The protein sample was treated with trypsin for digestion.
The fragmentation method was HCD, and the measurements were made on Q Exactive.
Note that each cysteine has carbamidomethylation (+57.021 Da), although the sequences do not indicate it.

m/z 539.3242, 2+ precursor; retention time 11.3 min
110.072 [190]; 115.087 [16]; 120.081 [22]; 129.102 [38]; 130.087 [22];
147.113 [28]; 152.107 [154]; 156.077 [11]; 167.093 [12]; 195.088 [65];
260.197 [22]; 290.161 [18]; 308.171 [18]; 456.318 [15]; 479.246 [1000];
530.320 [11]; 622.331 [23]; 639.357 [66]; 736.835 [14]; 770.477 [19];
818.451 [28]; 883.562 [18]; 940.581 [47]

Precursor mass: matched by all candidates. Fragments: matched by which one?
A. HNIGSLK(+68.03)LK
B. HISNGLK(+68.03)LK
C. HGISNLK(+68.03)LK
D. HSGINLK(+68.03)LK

Selected: C, HGISNLK(+68.03)LK. Per candidate, the matched b and y ions number 6 for A, 6 for B, 10 for C and 6 for D.

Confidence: confident, 99%
Marked peaks:
imm. H: 110.072
y(1)-H2O: 129.102
y(1)-NH3: 130.087
y(1): 147.113
a(2): 167.093
b(2): 195.088
y(2): 260.197
b(3)-H2O: 290.161
b(3): 308.171
y(3): 456.318
p-H2O++: 530.320
b(6): 622.331
y(6): 770.477
b(7): 818.451
y(7): 883.562
y(8): 940.581